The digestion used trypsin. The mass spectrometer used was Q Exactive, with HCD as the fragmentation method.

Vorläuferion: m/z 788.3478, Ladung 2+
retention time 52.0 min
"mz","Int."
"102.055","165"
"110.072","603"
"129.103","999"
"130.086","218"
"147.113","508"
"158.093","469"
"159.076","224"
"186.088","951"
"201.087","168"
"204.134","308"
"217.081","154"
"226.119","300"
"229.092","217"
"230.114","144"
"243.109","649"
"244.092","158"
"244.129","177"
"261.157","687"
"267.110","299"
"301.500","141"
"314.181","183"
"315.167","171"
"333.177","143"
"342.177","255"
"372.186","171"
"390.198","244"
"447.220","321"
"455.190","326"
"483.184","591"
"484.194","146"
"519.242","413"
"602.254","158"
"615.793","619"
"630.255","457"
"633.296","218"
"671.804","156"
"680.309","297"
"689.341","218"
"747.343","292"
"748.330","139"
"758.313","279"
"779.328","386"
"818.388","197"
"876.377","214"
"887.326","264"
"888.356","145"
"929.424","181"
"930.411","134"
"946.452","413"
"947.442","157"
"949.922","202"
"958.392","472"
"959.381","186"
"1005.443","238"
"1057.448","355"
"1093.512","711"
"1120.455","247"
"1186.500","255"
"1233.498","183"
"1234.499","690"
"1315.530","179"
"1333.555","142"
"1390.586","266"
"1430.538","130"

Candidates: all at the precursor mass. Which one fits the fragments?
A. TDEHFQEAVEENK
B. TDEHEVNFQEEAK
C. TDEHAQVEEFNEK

Answer: A
b and y ions matched to peaks: 18 for A, 6 for B and 8 for C.

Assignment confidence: 99%
Labelled peaks: imm. E 102.06 | imm. H 110.07 | y1-H2O+ 129.10 | y1-NH3+ 130.09 | y1+ 147.11 | internal-EA 201.09 | b2+ 217.08 | internal-EN 244.09 | y2-NH3+ 244.13 | y2+ 261.16 | internal-EH 267.11 | y3-H2O+ 372.19 | y3+ 390.20 | a4+ 455.19 | b4+ 483.18 | y4+ 519.24 | a5+ 602.25 | y10++ 615.79 | b5+ 630.26 | y11-NH3++ 671.80 | y11++ 680.31 | y6+ 689.34 | b6+ 758.31 | y7+ 818.39 | y8-NH3+ 929.42 | y8+ 946.45 | b8+ 958.39 | b9+ 1057.45 | y9+ 1093.51 | b10+ 1186.50 | b11+ 1315.53